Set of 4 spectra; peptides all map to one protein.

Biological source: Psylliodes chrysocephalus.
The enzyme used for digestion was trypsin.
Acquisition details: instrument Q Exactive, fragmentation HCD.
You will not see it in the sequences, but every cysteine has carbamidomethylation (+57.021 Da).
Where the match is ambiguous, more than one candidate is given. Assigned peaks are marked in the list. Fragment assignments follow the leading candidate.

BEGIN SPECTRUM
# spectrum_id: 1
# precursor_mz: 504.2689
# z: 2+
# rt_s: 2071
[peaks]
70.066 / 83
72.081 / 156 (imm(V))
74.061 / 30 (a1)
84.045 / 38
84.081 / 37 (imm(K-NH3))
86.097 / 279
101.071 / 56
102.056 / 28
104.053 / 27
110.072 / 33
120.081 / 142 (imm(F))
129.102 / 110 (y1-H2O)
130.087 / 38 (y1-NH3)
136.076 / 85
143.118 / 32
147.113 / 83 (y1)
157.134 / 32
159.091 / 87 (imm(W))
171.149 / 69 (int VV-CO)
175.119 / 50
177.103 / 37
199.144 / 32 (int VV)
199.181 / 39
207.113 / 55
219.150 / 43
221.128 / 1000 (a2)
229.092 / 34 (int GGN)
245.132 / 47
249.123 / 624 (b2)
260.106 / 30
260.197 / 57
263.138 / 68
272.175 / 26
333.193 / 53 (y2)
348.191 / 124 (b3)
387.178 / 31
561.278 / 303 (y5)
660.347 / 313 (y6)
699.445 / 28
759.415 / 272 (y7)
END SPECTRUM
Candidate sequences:
1) TFVVGGNWK	99%

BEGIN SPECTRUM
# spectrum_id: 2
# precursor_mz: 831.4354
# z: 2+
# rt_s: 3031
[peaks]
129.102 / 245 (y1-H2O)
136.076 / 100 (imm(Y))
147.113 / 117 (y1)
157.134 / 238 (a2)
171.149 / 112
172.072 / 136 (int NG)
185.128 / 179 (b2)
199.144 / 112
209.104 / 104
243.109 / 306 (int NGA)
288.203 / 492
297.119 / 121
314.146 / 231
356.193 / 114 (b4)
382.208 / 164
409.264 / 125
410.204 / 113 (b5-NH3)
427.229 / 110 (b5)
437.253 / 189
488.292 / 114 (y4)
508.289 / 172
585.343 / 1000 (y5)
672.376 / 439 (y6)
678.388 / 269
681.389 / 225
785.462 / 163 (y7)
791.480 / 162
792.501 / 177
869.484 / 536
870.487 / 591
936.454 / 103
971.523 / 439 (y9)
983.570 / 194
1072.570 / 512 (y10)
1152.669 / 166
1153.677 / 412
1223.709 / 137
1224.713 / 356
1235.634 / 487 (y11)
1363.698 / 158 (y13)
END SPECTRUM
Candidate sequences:
1) ALNGAYTGEISPPMLK	99%
Probably mixed in: VSLHAGLIPGQIADLR, 2+, precursor 830.48. Ions: y2 288.203, b4 437.253, b5 508.289, b8 791.480, y8 869.484, y11 1152.669, y12 1223.709

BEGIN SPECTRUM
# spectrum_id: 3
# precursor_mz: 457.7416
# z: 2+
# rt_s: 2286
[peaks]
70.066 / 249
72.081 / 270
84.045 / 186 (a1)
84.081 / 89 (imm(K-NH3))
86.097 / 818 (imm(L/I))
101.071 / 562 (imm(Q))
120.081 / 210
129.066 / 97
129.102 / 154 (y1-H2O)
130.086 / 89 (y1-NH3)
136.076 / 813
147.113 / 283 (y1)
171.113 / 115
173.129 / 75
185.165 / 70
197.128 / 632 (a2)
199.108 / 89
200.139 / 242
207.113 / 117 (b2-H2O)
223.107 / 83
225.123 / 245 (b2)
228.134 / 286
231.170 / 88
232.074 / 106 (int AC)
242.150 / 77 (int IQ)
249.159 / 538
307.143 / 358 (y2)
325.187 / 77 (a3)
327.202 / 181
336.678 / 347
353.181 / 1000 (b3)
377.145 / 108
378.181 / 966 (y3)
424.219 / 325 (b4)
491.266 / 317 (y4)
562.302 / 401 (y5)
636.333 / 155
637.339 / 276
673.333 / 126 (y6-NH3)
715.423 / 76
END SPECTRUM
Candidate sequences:
1) (-17.03)-QIQAIACK	99%

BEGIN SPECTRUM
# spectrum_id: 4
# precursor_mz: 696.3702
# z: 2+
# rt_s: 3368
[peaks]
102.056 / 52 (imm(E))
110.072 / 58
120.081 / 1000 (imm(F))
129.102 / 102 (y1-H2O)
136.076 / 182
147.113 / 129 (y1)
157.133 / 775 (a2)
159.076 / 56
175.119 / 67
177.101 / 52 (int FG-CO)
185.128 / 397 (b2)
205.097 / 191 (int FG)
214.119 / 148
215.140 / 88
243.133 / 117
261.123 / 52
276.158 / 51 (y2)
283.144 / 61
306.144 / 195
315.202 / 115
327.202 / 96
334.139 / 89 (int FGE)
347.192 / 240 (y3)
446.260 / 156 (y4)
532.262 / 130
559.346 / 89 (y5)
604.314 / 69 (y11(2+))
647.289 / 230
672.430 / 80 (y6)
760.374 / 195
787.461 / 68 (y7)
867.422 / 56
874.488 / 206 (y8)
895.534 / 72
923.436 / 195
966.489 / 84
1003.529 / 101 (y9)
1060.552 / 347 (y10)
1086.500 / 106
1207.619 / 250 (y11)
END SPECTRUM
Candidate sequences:
1) AIFGESDLLVAEK	90%

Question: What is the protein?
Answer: Triosephosphate isomerase (PSYICH_LOCUS10982, A0A9P0GCX0).

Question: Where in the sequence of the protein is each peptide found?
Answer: TFVVGGNWK (10-18), ALNGAYTGEISPPMLK (74-89), AIFGESDLLVAEK (105-117), QIQAIACK (151-158).

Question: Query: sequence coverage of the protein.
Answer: The protein has 253 residues and they cover 46 of them (18%).